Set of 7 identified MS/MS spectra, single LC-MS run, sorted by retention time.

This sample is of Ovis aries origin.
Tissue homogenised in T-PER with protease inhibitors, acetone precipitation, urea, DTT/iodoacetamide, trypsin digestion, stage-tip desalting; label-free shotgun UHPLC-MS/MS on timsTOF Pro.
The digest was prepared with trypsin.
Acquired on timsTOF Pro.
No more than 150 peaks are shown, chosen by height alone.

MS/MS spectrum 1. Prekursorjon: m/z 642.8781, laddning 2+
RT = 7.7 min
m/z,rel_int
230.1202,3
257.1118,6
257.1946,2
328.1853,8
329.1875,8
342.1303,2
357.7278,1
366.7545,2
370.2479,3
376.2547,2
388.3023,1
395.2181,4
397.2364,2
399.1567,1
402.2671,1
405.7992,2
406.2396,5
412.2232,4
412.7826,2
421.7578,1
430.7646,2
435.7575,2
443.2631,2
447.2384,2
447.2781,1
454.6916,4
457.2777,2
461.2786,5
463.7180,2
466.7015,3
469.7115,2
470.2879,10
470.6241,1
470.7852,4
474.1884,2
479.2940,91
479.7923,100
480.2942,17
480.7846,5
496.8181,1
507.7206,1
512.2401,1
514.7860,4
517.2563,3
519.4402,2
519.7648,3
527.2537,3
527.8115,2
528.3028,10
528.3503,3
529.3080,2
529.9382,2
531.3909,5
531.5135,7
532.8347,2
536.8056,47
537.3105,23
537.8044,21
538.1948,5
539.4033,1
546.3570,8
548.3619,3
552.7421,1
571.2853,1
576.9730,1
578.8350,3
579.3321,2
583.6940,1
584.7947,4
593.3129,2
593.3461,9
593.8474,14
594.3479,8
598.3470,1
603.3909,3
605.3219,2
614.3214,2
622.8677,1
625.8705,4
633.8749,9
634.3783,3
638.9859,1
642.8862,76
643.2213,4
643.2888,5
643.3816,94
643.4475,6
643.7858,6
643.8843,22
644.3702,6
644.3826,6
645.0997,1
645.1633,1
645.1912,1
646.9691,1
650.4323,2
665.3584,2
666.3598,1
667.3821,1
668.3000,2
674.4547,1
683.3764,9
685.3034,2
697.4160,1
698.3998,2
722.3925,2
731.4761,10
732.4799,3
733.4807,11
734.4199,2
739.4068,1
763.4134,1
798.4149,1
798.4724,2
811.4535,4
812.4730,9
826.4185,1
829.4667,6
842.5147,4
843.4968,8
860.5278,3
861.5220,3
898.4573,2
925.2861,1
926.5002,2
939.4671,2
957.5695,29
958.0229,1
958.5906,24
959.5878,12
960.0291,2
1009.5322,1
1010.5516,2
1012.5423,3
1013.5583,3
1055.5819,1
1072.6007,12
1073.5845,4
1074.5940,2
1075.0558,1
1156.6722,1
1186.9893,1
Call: VLDPEGKGTIKK
Confidence: near certain
Other candidates: none
Molecular formula: C57H101N15O18 | Mass error: -2.5 ppm | Cleavages seen: 8 of 11 | Order taken from the database: G8-I10
Peak assignments: y9^2+i = 479.7923 | y9^2 = 479.2940 | y10^2 = 536.8056 | y9 = 957.5695 | y10^2+i = 537.3105 | y9^2+2i = 480.2942 | y10 = 1072.6007 | y9-H2O^2 = 470.2879 | y7 = 731.4761 | y11^2 = 593.3461 | prec-H2O^2 = 633.8749 | y8-NH3 = 843.4968 | b3 = 328.1853 | y5 = 546.3570 | y8-H2O = 842.5147 | y9-H2O^2+i = 470.7852 | y5-H2O = 528.3503 | prec-H2O^2+i = 634.3783 | y8 = 860.5278 | y7+i = 732.4799 | y8^2 = 430.7646 | b10 = 1010.5516 | internal-DPE = 342.1303 | y7-NH3^2 = 357.7278 | y6 = 674.4547 | y8-H2O^2 = 421.7578 | b7 = 739.4068 | y10-NH3 = 1055.5819

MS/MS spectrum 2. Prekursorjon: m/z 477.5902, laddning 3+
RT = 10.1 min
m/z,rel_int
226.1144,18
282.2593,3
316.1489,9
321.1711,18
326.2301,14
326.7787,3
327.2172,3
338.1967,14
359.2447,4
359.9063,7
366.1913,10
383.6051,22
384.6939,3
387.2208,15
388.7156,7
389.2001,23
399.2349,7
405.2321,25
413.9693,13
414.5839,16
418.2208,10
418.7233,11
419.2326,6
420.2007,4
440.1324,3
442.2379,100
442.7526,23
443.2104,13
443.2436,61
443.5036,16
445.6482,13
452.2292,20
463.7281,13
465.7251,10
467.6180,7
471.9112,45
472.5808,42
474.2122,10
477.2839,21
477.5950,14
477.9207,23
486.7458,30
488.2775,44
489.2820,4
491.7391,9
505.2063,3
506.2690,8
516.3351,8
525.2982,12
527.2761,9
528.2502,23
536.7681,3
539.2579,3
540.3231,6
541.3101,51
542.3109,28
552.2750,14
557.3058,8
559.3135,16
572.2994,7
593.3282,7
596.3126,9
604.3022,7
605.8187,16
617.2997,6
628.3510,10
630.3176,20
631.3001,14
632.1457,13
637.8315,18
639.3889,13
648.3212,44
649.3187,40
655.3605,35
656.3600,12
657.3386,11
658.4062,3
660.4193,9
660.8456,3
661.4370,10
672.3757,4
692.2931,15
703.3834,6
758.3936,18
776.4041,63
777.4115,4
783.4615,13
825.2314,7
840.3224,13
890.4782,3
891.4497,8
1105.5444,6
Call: RGLDVNKC[Carbamidomethyl]EIAR
Confidence: near certain
Other candidates: none
Molecular formula: C58H103N21O19S | Mass error: +1.9 ppm | Cleavages seen: 8 of 11 | Order taken from the database: G2-L3, I10-R12
Peak assignments: b4 = 442.2379 | y6 = 776.4041 | b4+i = 443.2436 | b5 = 541.3101 | prec-NH3^3 = 471.9112 | y4 = 488.2775 | y5 = 648.3212 | b6 = 655.3605 | y8-NH3^2 = 486.7458 | b5+i = 542.3109 | b9-NH3^2 = 528.2502 | y5-H2O = 630.3176 | y11^2 = 637.8315 | y6-H2O = 758.3936 | y5-NH3 = 631.3001 | prec^3 = 477.5950 | b7 = 783.4615 | b8-NH3^2 = 463.7281 | b6+i = 656.3600 | y5-NH3^2 = 316.1489 | y6^2 = 388.7156 | y4+i = 489.2820 | y3 = 359.2447 | y6+i = 777.4115 | b3 = 327.2172 | b9^2 = 536.7681

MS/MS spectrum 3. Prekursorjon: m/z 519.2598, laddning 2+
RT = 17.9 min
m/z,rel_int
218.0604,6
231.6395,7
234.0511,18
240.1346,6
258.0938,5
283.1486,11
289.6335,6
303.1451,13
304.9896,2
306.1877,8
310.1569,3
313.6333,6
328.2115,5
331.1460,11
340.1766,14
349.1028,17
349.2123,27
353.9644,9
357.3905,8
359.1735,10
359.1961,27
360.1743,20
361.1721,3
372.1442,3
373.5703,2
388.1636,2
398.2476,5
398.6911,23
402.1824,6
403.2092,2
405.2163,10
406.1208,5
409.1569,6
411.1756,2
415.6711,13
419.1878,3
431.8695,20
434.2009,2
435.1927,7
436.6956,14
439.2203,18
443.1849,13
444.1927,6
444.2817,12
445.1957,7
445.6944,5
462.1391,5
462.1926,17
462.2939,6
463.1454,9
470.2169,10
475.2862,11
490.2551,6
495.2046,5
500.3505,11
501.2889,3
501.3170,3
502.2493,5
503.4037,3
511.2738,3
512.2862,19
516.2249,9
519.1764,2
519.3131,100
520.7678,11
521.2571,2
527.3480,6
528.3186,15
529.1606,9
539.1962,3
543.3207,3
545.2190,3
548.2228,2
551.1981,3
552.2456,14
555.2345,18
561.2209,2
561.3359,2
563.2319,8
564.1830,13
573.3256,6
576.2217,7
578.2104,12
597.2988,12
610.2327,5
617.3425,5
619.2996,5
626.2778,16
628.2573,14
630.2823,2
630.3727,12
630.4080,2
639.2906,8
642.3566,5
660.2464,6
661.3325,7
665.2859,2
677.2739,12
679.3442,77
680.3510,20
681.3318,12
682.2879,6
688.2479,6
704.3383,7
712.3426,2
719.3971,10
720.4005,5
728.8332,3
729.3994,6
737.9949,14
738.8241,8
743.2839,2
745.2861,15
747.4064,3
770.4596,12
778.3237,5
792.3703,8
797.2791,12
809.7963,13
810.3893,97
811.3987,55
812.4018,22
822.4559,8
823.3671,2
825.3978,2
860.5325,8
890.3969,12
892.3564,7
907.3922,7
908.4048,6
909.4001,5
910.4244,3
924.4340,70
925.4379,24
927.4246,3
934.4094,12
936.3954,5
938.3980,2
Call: INMC[Carbamidomethyl]GLTTK
Confidence: near certain
Other candidates: none
Molecular formula: C42H76N12O14S2 | Mass error: +0.5 ppm | Cleavages seen: 5 of 8 | Organism: Ovis aries | Order taken from the database: C4-G5, T7-K9
Peak assignments: y7 = 810.3893 | y6 = 679.3442 | y8 = 924.4340 | y7+i = 811.3987 | y3 = 349.2123 | y8+i = 925.4379 | y7+2i = 812.4018 | y6+i = 680.3510 | internal-MC[Carbamidomethyl]G = 349.1028 | y6^2 = 340.1766 | y4-H2O = 444.2817 | internal-C[Carbamidomethyl]GL = 331.1460 | b3 = 359.1735 | internal-NMC[Carbamidomethyl]G = 463.1454 | y7-H2O = 792.3703 | y8-NH3 = 907.3922 | b5 = 576.2217 | y6-H2O = 661.3325 | y4 = 462.2939 | internal-NMC[Carbamidomethyl] = 406.1208

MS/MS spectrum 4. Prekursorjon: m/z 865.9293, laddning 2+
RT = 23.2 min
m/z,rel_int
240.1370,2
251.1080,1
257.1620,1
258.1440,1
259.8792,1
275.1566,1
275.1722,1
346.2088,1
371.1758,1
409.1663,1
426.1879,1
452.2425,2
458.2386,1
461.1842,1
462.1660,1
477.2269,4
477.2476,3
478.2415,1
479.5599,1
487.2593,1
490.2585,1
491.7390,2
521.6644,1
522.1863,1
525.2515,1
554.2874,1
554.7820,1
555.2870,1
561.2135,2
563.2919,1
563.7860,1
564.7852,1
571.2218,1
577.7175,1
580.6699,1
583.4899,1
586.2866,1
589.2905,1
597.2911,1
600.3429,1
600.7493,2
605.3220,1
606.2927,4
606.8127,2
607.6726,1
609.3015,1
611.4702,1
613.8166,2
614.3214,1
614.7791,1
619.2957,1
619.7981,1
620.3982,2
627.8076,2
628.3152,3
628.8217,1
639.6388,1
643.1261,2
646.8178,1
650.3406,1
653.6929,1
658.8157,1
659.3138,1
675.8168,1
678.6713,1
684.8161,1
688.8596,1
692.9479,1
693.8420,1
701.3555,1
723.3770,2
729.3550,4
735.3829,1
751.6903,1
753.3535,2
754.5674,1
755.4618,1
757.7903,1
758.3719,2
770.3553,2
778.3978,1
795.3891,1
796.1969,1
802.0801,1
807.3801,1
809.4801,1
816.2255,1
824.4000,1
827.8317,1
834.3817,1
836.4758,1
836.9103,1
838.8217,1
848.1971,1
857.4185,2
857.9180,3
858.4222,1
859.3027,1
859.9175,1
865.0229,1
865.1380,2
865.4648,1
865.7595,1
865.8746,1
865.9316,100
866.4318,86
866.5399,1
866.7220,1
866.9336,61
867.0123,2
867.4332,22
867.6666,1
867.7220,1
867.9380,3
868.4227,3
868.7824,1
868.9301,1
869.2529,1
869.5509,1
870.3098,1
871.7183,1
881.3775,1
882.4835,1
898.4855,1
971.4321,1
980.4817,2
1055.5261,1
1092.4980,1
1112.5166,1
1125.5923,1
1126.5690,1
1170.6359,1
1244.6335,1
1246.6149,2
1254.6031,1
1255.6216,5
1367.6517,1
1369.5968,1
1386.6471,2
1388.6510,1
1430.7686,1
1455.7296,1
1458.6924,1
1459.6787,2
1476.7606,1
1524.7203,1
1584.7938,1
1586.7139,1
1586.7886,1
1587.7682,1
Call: AATSRYTLNFEMAQK
Confidence: very likely
Other candidates: none
Molecular formula: C75H119N21O24S | Mass error: -1.0 ppm | Cleavages seen: 7 of 14 | Order taken from the database: A1-R5, Y6-T7, L8-N9, Q14-K15
Peak assignments: prec^2 = 865.9316 | prec^2+i = 866.4318 | prec^2+2i = 866.9336 | prec^2+3i = 867.4332 | y5 = 606.2927 | y4 = 477.2476 | b11^2+i = 628.3152 | prec-NH3^2+i = 857.9180 | b11^2 = 627.8076 | prec-NH3^2 = 857.4185 | y8 = 980.4817 | y6 = 753.3535 | prec-NH3^2+2i = 858.4222 | b11 = 1254.6031 | b10-H2O^2 = 554.2874 | b10-NH3^2+i = 555.2870 | b10^2 = 563.2919 | b11-NH3^2+i = 619.7981 | b11-NH3^2 = 619.2957 | b10-NH3^2 = 554.7820 | y2-NH3 = 258.1440 | y3 = 346.2088 | y2-H2O = 257.1620 | b12-H2O = 1367.6517 | b12-NH3^2 = 684.8161 | y2 = 275.1722 | b11^2+2i = 628.8217 | b5 = 487.2593

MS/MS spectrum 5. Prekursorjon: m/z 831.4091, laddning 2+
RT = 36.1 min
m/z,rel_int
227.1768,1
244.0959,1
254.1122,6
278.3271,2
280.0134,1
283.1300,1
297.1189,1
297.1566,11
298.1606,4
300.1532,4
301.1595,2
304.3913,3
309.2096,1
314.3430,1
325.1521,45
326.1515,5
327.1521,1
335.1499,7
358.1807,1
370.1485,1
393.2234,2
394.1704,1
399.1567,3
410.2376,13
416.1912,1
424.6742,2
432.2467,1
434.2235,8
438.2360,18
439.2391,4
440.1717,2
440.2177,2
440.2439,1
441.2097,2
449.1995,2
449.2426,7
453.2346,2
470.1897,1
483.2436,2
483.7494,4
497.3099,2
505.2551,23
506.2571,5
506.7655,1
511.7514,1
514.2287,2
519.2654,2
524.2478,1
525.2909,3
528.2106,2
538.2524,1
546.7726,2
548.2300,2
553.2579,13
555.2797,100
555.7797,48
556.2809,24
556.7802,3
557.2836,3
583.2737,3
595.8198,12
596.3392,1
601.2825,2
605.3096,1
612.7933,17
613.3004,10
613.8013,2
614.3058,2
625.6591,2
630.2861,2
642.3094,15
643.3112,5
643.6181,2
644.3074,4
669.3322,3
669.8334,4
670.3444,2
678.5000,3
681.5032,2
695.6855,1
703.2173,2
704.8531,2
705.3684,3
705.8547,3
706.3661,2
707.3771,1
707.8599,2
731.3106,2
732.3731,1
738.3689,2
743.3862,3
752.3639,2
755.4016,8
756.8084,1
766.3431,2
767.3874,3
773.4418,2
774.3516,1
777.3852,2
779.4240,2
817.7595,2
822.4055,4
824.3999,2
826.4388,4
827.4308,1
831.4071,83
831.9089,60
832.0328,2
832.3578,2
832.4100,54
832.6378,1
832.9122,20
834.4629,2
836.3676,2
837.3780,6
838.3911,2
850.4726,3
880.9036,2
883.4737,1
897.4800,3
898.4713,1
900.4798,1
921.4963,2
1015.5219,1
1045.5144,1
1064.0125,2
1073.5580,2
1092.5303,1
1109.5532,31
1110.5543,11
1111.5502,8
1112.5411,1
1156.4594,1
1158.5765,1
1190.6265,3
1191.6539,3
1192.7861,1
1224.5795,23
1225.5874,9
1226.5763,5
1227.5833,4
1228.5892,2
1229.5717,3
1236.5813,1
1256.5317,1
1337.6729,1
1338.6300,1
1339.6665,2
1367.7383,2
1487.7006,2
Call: [Gln->pyro-Glu]-QAAAIDPDAALHAVC[Carbamidomethyl]R
Confidence: near certain
Other candidates: none
Molecular formula: C70H112N22O23S | Mass error: +2.7 ppm | Cleavages seen: 12 of 15 | Organism: Ovis aries | Order taken from the database: Q1-A3, P7-D8
Peak assignments: y10^2 = 555.2797 | prec^2 = 831.4071 | prec^2+i = 831.9089 | prec^2+2i = 832.4100 | y10^2+i = 555.7797 | b4 = 325.1521 | y10 = 1109.5532 | y10^2+2i = 556.2809 | y11 = 1224.5795 | y4 = 505.2551 | prec^2+3i = 832.9122 | b5 = 438.2360 | y11^2 = 612.7933 | y5 = 642.3094 | b6 = 553.2579 | a5 = 410.2376 | a4 = 297.1566 | y10+i = 1110.5543 | y11^2+i = 613.3004 | y11+i = 1225.5874 | y6 = 755.4016 | y3 = 434.2235 | y10+2i = 1111.5502 | y8^2 = 449.2426 | y2 = 335.1499 | b3 = 254.1122 | y4+i = 506.2571 | y5+i = 643.3112 | prec-H2O^2 = 822.4055 | y12^2+i = 669.8334 | b5+i = 439.2391 | internal-AID = 300.1532 | y7 = 826.4388 | a4+i = 298.1606 | y8 = 897.4800 | y12^2 = 669.3322 | y10^2+3i = 556.7802 | y15-NH3^2 = 767.3874 | y11^2+2i = 613.8013 | y6-NH3 = 738.3689 | y10-NH3^2 = 546.7726 | b9 = 836.3676 | internal-AALH = 393.2234 | y13^2 = 704.8531 | y11^2+3i = 614.3058 | internal-AID+i = 301.1595 | b15 = 1487.7006 | y10-NH3 = 1092.5303 | y12 = 1337.6729 | b5+2i = 440.2439

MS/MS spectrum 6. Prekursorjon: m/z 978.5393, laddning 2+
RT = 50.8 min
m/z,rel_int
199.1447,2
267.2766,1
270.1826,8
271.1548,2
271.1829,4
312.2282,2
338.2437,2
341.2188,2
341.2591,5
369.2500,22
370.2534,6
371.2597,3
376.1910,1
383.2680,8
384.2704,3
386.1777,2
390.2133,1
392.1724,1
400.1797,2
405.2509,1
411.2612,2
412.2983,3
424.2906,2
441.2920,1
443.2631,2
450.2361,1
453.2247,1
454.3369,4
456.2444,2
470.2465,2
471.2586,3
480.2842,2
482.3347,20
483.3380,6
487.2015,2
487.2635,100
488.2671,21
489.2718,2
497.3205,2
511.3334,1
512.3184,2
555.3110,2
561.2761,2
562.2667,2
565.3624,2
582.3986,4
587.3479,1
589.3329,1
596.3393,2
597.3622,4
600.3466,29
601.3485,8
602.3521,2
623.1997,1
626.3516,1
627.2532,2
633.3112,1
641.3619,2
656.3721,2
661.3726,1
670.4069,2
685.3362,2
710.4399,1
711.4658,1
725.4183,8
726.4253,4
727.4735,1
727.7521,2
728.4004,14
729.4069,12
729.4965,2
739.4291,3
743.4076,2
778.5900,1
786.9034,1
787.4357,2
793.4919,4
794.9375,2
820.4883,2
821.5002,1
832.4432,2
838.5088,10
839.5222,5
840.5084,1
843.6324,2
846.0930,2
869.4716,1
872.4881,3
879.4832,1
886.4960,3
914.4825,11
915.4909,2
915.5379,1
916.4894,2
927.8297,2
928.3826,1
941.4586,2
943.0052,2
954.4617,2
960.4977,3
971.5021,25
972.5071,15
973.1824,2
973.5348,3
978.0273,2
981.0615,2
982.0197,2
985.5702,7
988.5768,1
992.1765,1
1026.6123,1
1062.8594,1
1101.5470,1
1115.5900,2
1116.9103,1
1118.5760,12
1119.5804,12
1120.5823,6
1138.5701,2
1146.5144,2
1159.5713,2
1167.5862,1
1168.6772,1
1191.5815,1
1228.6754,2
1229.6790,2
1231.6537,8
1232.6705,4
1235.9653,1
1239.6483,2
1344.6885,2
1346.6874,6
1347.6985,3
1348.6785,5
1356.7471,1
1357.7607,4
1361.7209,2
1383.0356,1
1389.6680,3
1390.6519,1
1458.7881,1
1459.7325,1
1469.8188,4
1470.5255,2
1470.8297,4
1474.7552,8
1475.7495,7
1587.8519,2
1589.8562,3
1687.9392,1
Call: AVVVIQDIFGWQLPNTR
Confidence: near certain
Other candidates: none
Molecular formula: C91H142N24O24 | Mass error: +0.6 ppm | Cleavages seen: 13 of 16 | Order taken from the database: N15-R17
Peak assignments: y4 = 487.2635 | y5 = 600.3466 | y8 = 971.5021 | b4 = 369.2500 | y4+i = 488.2671 | b5 = 482.3347 | y8+i = 972.5071 | y6 = 728.4004 | y6+i = 729.4069 | y9 = 1118.5760 | y9+i = 1119.5804 | y7 = 914.4825 | b8 = 838.5088 | y5+i = 601.3485 | y10 = 1231.6537 | b7 = 725.4183 | y12 = 1474.7552 | b3 = 270.1826 | y12+i = 1475.7495 | b9 = 985.5702 | b5+i = 483.3380 | b4+i = 370.2534 | y11 = 1346.6874 | y9+2i = 1120.5823 | b7+i = 726.4253 | b13+i = 1470.8297 | a5 = 454.3369 | b13 = 1469.8188 | y11+i = 1347.6985 | b4+2i = 371.2597 | internal-VIQD = 456.2444 | b11+i = 1229.6790 | internal-VVI = 312.2282 | y7+i = 915.4909 | y13 = 1587.8519 | b11 = 1228.6754 | y5+2i = 602.3521 | y7+2i = 916.4894 | y8-NH3 = 954.4617 | y16^2 = 943.0052 | internal-VV = 199.1447 | internal-VIQ = 341.2188 | b8-H2O = 820.4883 | y4+2i = 489.2718 | b12 = 1356.7471 | y9-NH3 = 1101.5470 | y3 = 390.2133

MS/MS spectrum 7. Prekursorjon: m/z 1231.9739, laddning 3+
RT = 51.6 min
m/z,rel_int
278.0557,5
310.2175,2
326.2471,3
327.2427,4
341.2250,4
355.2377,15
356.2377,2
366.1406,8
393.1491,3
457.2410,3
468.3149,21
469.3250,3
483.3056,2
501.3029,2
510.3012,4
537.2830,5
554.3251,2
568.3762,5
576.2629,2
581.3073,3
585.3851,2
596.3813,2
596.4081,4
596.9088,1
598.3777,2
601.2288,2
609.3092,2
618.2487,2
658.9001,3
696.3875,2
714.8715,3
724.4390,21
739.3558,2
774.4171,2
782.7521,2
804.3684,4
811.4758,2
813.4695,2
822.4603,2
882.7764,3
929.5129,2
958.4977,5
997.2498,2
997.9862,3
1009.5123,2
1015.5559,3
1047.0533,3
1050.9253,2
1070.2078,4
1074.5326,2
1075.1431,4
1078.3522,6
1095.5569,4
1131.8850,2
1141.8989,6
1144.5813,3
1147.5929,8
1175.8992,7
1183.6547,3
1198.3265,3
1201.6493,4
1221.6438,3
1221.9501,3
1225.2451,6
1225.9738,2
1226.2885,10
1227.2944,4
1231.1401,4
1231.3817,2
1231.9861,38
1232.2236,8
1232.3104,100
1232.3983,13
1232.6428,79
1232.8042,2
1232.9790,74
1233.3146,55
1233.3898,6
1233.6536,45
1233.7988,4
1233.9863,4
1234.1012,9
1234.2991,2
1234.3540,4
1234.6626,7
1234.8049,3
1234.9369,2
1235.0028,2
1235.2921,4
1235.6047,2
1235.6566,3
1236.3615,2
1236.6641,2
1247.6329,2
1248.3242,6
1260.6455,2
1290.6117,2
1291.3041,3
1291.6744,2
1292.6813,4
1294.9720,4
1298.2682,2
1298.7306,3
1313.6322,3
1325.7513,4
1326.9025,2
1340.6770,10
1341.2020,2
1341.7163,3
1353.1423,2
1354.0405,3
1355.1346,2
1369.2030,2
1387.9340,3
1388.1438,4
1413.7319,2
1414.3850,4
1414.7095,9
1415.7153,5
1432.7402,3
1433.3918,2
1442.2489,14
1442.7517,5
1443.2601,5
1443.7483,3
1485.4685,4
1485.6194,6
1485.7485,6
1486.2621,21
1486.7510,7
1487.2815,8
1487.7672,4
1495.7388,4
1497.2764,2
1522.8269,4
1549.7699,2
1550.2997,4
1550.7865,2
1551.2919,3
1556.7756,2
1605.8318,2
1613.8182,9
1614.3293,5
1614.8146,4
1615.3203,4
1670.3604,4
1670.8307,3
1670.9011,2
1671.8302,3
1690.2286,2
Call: AALVIQQSGFSVFVVGVADVDYNELANIASKPSER
Confidence: very likely
Other candidates: none
Molecular formula: C165H261N43O53 | Mass error: -1.4 ppm | Cleavages seen: 11 of 34 | Order taken from the database: A1-V4, S11-V12, F13-V15, G16-Y22, N23-I28, A29-R35
Peak assignments: prec^3+i = 1232.3104 | prec^3+2i = 1232.6428 | prec^3+3i = 1232.9790 | prec^3 = 1231.9861 | b7 = 724.4390 | b5 = 468.3149 | y28^2+i = 1486.2621 | b4 = 355.2377 | y27^2 = 1442.2489 | prec-NH3^3 = 1226.2885 | y30^2 = 1613.8182 | y28^2+2i = 1486.7510 | y28^2 = 1485.7485 | y27^2+i = 1442.7517 | y30^2+i = 1614.3293 | y27^2+2i = 1443.2601 | a4 = 327.2427 | b12 = 1201.6493 | y31^2 = 1670.3604 | y13^2 = 714.8715 | internal-IQQS = 457.2410 | internal-LVI = 326.2471 | b12-H2O = 1183.6547 | b10 = 1015.5559 | b8 = 811.4758 | y29^2 = 1549.7699 | b6 = 596.3813 | b4+i = 356.2377 | prec-H2O^3 = 1225.9738 | y20^2 = 1074.5326 | y7 = 774.4171 | y26^2 = 1413.7319